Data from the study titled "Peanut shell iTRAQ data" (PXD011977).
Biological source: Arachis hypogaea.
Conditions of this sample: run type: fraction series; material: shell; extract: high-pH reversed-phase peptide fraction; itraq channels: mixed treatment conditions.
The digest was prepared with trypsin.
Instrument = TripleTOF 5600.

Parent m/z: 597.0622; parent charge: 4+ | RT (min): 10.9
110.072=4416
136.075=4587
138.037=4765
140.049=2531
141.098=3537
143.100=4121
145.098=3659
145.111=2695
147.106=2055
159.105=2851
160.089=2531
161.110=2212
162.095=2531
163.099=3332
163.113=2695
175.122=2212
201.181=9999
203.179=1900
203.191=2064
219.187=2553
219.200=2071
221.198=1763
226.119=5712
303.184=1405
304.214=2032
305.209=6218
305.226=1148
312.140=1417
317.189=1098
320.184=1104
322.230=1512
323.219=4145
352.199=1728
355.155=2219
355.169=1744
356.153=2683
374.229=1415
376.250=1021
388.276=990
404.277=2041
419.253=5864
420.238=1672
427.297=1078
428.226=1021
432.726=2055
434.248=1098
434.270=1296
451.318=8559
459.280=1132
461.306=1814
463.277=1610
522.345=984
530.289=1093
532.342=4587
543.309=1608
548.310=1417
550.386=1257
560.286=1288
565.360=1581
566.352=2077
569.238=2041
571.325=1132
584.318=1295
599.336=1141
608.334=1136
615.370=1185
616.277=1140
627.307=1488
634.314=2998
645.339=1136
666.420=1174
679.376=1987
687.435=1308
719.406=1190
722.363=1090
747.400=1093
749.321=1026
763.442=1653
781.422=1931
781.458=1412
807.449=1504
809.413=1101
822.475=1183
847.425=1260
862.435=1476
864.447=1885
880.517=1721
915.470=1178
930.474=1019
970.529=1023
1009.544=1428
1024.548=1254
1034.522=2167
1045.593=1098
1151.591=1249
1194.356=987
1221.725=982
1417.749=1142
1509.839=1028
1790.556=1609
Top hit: [iTRAQ8plex]-NLM[Oxidation]QGSTVPQEVDTNK[iTRAQ8plex] (very likely, 90%)
Elemental formula: C86[13C]14H169N27[15N]2O35S
Precursor error: -11.3 ppm
Cleavages seen: 12 of 15
Measured neutral mass: 2384.220 Da
Residues the ladder does not order: S6-V8, P9-Q10
Ions assigned: 419.25 b1, 451.32 y1, 532.34 b2, 565.36 y2, 666.42 y3, 679.38 b3, 781.42 y4, 807.45 b4, 847.43 b5-NH3, 864.45 b5, 880.52 y5, 1009.54 y6, 1034.52 b7-H2O, 1151.59 b8, 1417.75 y10-NH3